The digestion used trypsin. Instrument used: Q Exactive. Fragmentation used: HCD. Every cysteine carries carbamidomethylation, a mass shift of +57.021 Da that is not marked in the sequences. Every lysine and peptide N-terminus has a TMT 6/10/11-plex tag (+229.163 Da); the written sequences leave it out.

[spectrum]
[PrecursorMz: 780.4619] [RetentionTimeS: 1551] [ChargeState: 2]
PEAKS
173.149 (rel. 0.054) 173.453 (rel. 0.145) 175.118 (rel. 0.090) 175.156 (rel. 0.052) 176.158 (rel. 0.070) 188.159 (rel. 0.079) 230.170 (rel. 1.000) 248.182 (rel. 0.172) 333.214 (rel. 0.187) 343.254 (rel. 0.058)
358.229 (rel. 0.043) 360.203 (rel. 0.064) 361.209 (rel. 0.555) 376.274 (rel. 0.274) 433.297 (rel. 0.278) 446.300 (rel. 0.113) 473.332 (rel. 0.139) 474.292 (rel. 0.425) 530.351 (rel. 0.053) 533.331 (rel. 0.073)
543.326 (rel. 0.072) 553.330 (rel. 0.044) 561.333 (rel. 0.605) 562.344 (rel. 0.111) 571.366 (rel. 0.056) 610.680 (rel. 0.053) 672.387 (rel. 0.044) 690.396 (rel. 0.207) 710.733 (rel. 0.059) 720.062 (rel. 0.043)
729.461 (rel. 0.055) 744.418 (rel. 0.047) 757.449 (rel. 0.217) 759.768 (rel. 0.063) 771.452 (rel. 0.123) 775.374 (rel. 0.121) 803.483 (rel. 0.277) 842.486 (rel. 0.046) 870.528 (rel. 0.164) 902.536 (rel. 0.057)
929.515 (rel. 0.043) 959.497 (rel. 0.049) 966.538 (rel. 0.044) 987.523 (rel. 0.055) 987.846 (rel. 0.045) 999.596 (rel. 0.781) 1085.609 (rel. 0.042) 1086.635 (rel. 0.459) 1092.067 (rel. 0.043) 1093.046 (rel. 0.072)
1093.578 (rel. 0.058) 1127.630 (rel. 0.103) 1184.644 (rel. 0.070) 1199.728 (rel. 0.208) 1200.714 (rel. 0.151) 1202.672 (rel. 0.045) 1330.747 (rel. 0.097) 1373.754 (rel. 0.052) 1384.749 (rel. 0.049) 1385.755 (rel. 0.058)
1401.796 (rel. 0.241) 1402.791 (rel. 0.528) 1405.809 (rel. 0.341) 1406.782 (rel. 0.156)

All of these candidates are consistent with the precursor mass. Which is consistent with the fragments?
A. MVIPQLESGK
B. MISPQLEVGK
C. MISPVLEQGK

Candidate C. The b and y ions that match come to 6 for A, 11 for B and 15 for C.

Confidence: 99%
Assigned peaks: [(376.274, "y1"), (433.297, "y2"), (690.396, "y4"), (803.483, "y5"), (902.536, "y6"), (999.596, "y7"), (1086.635, "y8"), (1199.728, "y9"), (361.209, "b1"), (474.292, "b2"), (561.333, "b3"), (757.449, "b5"), (870.528, "b6"), (1127.630, "b8"), (1184.644, "b9"), (672.387, "y4-H2O"), (543.326, "b3-H2O"), (333.214, "a1"), (446.300, "a2"), (533.331, "a3"), (771.452, "parent-H2O^2"), (230.170, "intact tag")]